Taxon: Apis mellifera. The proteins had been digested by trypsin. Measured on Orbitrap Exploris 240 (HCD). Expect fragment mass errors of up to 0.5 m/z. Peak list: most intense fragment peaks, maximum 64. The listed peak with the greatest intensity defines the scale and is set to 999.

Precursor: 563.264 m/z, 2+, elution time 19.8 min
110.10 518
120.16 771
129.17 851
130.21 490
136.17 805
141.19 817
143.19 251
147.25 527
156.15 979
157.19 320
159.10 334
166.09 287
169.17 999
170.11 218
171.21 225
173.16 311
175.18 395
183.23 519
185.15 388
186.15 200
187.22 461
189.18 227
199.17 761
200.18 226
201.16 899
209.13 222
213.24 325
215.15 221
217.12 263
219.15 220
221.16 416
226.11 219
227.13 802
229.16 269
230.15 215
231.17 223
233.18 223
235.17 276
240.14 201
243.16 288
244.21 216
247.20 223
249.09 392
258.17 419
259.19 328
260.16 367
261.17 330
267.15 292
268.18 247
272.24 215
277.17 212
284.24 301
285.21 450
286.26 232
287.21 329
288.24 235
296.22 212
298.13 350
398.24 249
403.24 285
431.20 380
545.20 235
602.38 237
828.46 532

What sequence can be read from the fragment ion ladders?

Given a precursor m/z of 563.264 and a charge of 2+, the neutral mass equals 1124.513 Da.

Beginning at water plus a proton (19.018), read the y ions from the C-terminus:
y1 156.15: +137.13 = H
y2 285.21: +129.06 = E
y3 398.24: +113.03 = L/I
y4 545.20: +146.96 = F
y5 602.38: +57.18 = G
y7 828.46: +226.08 = a gap consistent with E + P, or L/I + L/I
Step from the final y ion to the whole peptide (MH+): 297.06 = residues not identified by this step

b fragments, read from the N-terminus, starting with one proton (1.007):
b2 169.17: +168.16 = a gap consistent with A + P
b3 298.13: +128.96 = E

Partial sequence: (168.16 Da)E(226.08 Da)GFLEH. I and L are not distinguished.

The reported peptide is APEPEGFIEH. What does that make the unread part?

The gap of 168.16 is AP, calculated 168.090.
The gap of 226.08 is PE, calculated 226.095.
The whole peptide comes to 1124.514 Da, against 1124.513 measured.

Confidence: almost certain, 99%
Assignments:
156.15 → y(1)
285.21 → y(2)
398.24 → y(3)
545.20 → y(4)
602.38 → y(5)
828.46 → y(7)
169.17 → b(2)
298.13 → b(3)
267.15 → y(2)-H2O
141.19 → a(2)
110.10 → Imm-H
120.16 → Imm-F